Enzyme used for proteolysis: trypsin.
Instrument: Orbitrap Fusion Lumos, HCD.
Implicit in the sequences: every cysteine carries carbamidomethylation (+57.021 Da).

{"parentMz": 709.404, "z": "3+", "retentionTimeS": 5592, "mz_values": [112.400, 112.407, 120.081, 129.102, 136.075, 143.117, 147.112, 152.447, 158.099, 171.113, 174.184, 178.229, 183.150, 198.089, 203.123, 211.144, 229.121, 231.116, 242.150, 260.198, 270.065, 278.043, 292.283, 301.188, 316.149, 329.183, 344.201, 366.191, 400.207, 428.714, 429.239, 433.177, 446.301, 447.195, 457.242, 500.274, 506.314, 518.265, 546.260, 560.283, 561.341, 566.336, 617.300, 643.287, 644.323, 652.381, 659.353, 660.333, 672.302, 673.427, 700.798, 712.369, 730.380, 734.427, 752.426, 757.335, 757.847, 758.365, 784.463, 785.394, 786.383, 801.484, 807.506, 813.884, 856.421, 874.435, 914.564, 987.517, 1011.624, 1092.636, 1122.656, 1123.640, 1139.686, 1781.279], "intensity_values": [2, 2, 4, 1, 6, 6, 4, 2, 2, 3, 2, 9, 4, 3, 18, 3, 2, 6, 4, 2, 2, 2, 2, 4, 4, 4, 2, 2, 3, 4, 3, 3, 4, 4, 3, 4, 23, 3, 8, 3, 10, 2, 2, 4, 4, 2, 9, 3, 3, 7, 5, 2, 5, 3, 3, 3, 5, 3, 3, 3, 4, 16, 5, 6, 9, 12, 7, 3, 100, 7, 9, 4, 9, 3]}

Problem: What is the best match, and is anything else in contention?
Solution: MVSDLIASGIQPLQNLSVLK (99%)

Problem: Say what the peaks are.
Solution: {"y1": 147.11, "y2": 260.20, "y4": 446.30, "y6": 673.43, "y7": 801.48, "y8": 914.56, "y9": 1011.62, "y9^2": 506.31, "y10": 1139.69, "y14^2": 734.43, "b2": 231.12, "b4": 433.18, "b5": 546.26, "b6": 659.35, "b7": 730.38, "b9": 874.44, "b10": 987.52, "y1-H2O": 129.10, "y7-NH3": 784.46, "y10-NH3": 1122.66, "y10-H2O^2": 561.34, "b7-H2O": 712.37, "b9-H2O": 856.42, "a2": 203.12, "a5": 518.27, "int(GI-CO)": 143.12, "int(GI)": 171.11, "int(PL-CO)": 183.15, "int(PL)": 211.14, "int(DL)": 229.12, "int(IQ)": 242.15, "int(SDL)": 316.15, "int(IASG)": 329.18}

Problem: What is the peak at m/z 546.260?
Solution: At m/z 546.260 the ion is b5, which denotes the first 5 residues (MVSDL), charge 1+.

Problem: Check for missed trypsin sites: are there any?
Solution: No missed sites.

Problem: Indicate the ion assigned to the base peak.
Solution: The ion observed at m/z 1011.624 is y9. It represents the last 9 residues (PLQNLSVLK), charge 1+.